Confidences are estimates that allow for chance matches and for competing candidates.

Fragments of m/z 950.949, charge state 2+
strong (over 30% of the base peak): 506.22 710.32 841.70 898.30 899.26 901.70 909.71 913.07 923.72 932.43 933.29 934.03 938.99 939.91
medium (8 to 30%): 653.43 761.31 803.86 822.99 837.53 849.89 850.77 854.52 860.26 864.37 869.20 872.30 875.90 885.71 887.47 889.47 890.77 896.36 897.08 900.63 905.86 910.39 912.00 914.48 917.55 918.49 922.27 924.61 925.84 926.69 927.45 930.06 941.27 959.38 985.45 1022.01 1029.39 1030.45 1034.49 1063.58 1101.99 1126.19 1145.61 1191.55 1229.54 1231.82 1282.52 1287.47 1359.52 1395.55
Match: ASDLDVASIMGMGFPSFR (prob. 0.90)
Monoisotopic mass: 1899.8859 Da
Bonds covered: 6 of 17
Neutral mass: 1899.883 Da
Order not shown by the fragments: A1-A7, S8-I9, G11-M12, P15-R18
Peak annotations: y4+ = 506.22, y5+ = 653.43, y6+ = 710.32, b9-H2O+ = 854.52, b9+ = 872.30, y8+ = 898.30, b10-H2O+ = 985.45, y9+ = 1029.39, y9+ M+1 = 1030.45, b12+ = 1191.55, y11+ = 1229.54, b14+ = 1395.55

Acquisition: Proteolysis was carried out with trypsin. The experiment used CID for fragmentation. Fragment tolerance: 0.5 m/z.